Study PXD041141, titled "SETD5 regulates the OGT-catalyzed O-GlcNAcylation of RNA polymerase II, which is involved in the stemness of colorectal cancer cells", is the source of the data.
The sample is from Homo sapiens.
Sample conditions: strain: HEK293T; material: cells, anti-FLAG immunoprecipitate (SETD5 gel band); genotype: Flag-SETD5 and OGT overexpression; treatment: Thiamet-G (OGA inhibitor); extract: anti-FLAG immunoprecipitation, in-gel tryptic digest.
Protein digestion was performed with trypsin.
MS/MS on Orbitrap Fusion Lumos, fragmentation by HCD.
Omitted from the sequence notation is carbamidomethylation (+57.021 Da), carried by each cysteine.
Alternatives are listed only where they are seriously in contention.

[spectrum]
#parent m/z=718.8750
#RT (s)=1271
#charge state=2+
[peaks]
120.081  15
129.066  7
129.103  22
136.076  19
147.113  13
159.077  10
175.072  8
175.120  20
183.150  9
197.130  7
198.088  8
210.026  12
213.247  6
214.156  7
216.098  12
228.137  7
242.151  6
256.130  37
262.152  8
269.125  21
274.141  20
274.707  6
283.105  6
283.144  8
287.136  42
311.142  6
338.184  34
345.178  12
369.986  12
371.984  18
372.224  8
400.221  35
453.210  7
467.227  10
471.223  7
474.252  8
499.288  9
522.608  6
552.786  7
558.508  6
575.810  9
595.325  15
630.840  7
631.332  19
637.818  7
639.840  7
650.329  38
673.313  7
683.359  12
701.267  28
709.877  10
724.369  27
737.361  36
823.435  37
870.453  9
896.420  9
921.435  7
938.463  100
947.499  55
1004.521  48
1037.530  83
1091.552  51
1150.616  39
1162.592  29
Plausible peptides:
#1 ASQLVDVEKEYR (confidence 99%)
Elemental formula: C62H101N17O22
Monoisotopic mass: 1435.7307 Da
Mass error: +3.3 ppm
Matched intensity: 51%
Backbone bonds with an ion: 11 of 11
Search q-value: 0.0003
Protein match: DNA excision repair protein ERCC-6 (ERCC6, Q03468)
Residues: 123-134
Protein's organism: Homo sapiens
Neutral mass: 1435.735 Da
Residues whose order the peaks leave open: none
Explained peaks:
136.076 Y immonium
159.077 b2+
175.120 y1+
198.088 SQ-H2O internal
214.156 QL-CO internal
216.098 SQ internal
242.151 QL internal
269.125 b3-H2O+
287.136 b3+
338.184 y2+
372.224 a4+
400.221 b4+
467.227 y3+
499.288 b5+
575.810 y9++
595.325 y4+
630.840 y10-H2O++
631.332 y10-NH3++
639.840 y10++
683.359 y11++
709.877 precursor-H2O++
724.369 y5+
823.435 y6+
921.435 y7-NH3+
938.463 y7+
1037.530 y8+
1150.616 y9+